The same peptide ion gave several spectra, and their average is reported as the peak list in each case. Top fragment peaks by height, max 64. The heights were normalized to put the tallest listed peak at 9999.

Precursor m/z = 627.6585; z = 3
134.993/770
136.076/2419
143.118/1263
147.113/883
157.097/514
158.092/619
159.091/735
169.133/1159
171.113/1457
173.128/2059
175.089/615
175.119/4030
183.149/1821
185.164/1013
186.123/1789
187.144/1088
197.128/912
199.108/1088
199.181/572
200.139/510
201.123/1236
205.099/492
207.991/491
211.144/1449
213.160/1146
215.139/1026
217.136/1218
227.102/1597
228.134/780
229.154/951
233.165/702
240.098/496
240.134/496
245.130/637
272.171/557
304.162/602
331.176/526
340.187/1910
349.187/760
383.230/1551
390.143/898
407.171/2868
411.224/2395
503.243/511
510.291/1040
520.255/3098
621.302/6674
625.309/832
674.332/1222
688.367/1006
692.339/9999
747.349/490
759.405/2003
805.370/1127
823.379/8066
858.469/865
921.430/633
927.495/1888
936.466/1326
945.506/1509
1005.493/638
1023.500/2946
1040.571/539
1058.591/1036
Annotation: 692.34 (y6) | 823.38 (y7) | 621.30 (y5) | 175.12 (y1) | 520.26 (y4) | 1023.50 (y9) | 407.17 (y3) | 136.08 (Y immonium) | 411.22 (PLEA internal) | 173.13 (SI-CO internal) | 759.41 (b7) | 340.19 (PLE internal) | 927.50 (b9-H2O) | 183.15 (PL-CO internal) | 186.12 (b2) | 945.51 (b9) | 171.11 (AV internal) | 211.14 (PL internal) | 936.47 (y8) | 143.12 (AV-CO internal) | 201.12 (SI internal) | 674.33 (y6-H2O) | 217.14 (IM-CO internal) | 805.37 (y7-H2O) | 187.14 (TI-CO internal) | 510.29 (PLEAV internal) | 1058.59 (b10) | 215.14 (TI internal) | 688.37 (b6) | 197.13 (TI-H2O internal) | 390.14 (y3-NH3) | 858.47 (b8) | 349.19 (b3) | 1005.49 (y9-H2O) | 245.13 (IM internal) | 158.09 (y1-NH3) | 304.16 (y2) | 1040.57 (b10-H2O) | 331.18 (b3-H2O) | 503.24 (YPLE internal)
Shortlist:
  GKYPLEAVSIMATICER (confidence 99%)
Modifications: none; Molecular formula: C82H137N21O25S2; Explained intensity: 80%; Stretches of unproven order: G1-K2, P4-E6

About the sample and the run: Taxon: Escherichia coli. These are HCD spectra.